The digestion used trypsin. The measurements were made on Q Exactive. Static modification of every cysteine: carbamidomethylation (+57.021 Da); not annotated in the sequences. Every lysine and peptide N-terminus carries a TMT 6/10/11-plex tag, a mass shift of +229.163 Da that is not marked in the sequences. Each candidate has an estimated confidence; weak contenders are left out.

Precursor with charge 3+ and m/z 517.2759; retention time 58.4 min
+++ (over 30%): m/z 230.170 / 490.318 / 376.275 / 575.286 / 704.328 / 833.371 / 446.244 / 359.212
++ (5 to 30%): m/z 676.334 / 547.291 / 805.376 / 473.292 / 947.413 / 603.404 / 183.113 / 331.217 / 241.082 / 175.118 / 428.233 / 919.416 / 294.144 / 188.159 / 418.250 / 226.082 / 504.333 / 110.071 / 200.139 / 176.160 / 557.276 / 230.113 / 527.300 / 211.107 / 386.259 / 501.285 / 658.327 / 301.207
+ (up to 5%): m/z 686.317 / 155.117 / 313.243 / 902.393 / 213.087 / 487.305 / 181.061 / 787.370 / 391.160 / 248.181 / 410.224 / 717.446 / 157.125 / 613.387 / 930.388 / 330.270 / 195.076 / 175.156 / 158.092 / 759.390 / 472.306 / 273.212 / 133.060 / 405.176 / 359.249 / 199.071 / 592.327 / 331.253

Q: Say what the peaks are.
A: y_1 376.275, y_2 490.318, y_3 603.404, y_4 717.446, b_1 359.212, b_2 446.244, b_3 575.286, b_4 704.328, b_5 833.371, b_6 947.413, y_1-NH3 359.249, y_2-H2O 472.306, y_2-NH3 473.292, b_2-H2O 428.233, b_3-H2O 557.276, b_4-H2O 686.317, b_6-NH3 930.388, a_1 331.217, a_2 418.250, a_3 547.291, a_4 676.334, a_5 805.376, a_6 919.416, whole tag 230.170

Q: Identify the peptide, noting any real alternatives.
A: ESEEENLNK, secure

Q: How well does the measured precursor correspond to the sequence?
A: Since the calculated m/z is 517.2752, the error works out to +1.4 ppm.

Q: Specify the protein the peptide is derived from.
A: Double-stranded RNA-binding protein Staufen homolog 1 (STAU1, O95793), residues 175 to 183.